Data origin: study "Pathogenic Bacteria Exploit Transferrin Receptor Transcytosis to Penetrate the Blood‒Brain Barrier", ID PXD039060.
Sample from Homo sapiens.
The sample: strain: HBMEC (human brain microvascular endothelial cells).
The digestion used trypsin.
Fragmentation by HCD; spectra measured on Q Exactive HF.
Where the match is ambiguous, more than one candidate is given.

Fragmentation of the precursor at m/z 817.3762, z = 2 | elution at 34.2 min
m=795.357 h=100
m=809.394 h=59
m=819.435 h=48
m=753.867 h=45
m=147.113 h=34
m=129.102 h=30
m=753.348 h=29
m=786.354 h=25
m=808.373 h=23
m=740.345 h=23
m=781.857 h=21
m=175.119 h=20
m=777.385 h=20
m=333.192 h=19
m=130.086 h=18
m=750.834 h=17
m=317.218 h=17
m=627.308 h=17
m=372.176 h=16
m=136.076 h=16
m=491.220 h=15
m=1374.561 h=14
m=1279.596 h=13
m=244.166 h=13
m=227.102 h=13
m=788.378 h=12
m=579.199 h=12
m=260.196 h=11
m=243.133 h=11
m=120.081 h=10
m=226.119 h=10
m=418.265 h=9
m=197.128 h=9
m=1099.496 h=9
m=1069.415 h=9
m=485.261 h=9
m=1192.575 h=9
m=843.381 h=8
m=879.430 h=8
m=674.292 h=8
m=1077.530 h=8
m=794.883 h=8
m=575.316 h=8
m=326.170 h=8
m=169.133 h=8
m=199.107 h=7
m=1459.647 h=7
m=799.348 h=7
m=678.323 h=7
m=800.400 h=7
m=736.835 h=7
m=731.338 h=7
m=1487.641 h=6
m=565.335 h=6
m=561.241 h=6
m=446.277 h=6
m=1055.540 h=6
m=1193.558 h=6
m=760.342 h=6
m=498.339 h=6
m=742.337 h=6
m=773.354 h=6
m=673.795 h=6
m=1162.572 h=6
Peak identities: {"y_1 +K": 147.113, "y_2 +I": 260.196, "y_3 +G": 317.218, "y_4 +T": 418.265, "y_5 +F": 565.335, "y_9": 1055.540, "y_11 +SD[Cation:Na]": 1279.596, "y_13 2+ +PE": 753.348, "y_14 2+ +G": 781.857, "b_3 +AGP": 226.119, "b_6 +ESD[Cation:Na]": 579.199, "b_10": 1069.415, "b_13 +FTG": 1374.561, "b_14 +I": 1487.641, "y_1-H2O": 129.102, "y_1-NH3": 130.086, "a_14": 1459.647, "parent-H2O 2+": 808.373, "Imm-F": 120.081, "Imm-Y": 136.076}
Top candidate: AGPESDAQYQFTGIK + a sodium ion in place of a proton (+21.982 Da) (site open) (confidence 90%)
Source protein: ATP synthase F(0) complex subunit k, mitochondrial (ATP5MK, Q96IX5) | Protein positions: 2-16 | Taxon: Homo sapiens